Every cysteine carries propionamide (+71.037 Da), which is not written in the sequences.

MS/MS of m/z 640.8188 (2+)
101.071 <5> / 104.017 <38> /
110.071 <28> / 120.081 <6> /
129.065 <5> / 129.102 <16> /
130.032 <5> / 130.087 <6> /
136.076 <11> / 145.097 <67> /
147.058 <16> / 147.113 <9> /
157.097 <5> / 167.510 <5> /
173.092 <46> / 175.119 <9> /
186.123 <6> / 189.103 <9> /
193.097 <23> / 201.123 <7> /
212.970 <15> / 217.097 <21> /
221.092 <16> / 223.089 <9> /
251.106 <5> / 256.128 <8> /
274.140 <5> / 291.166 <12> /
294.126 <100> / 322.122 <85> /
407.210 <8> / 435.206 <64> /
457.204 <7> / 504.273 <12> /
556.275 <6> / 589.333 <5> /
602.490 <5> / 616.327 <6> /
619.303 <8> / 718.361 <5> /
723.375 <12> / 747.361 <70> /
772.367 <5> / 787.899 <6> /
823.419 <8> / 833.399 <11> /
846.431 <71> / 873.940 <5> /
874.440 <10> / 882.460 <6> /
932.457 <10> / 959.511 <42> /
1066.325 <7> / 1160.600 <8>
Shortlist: {"CFIVGADNVGSK": 0.99}
Formula: C55H89N15O18S
Monoisotopic mass: 1279.6231 Da
Cleavages seen: 7 of 11
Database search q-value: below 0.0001
Measured neutral mass: 1279.623 Da
Stretches of unproven order: C1-F2, G5-A6, N8-V9, G10-S11
Labelled peaks:
101.071 <5> internal GA-CO / 104.017 <38> ? /
110.071 <28> ? / 120.081 <6> Imm-F /
129.065 <5> internal GA / 129.102 <16> y_1-H2O /
130.032 <5> ? / 130.087 <6> y_1-NH3 /
136.076 <11> ? / 145.097 <67> ? /
147.058 <16> a_1 / 147.113 <9> y_1 /
157.097 <5> internal VG / 167.510 <5> ? /
173.092 <46> ? / 175.119 <9> ? /
186.123 <6> ? / 189.103 <9> ? /
193.097 <23> ? / 201.123 <7> ? /
212.970 <15> ? / 217.097 <21> ? /
221.092 <16> ? / 223.089 <9> ? /
251.106 <5> ? / 256.128 <8> ? /
274.140 <5> y_3-NH3 / 291.166 <12> y_3 /
294.126 <100> a_2 / 322.122 <85> b_2 /
407.210 <8> a_3 / 435.206 <64> b_3 /
457.204 <7> ? / 504.273 <12> y_5 /
556.275 <6> ? / 589.333 <5> ? /
602.490 <5> ? / 616.327 <6> ? /
619.303 <8> y_6 / 718.361 <5> ? /
723.375 <12> ? / 747.361 <70> y_8 /
772.367 <5> ? / 787.899 <6> ? /
823.419 <8> ? / 833.399 <11> ? /
846.431 <71> y_9 / 873.940 <5> ? /
874.440 <10> ? / 882.460 <6> ? /
932.457 <10> ? / 959.511 <42> y_10 /
1066.325 <7> ? / 1160.600 <8> ?

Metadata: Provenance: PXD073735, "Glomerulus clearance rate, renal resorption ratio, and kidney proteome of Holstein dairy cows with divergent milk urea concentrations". The sample comes from Bos taurus. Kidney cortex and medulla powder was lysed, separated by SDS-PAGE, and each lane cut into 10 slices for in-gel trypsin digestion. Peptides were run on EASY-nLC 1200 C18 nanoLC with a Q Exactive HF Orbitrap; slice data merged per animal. Experimental condition: strain: German Holstein; material: kidney cortex and medulla; medium: total mixed ration, 15% crude protein. Cleavage enzyme: trypsin. Source instrument: Q Exactive HF.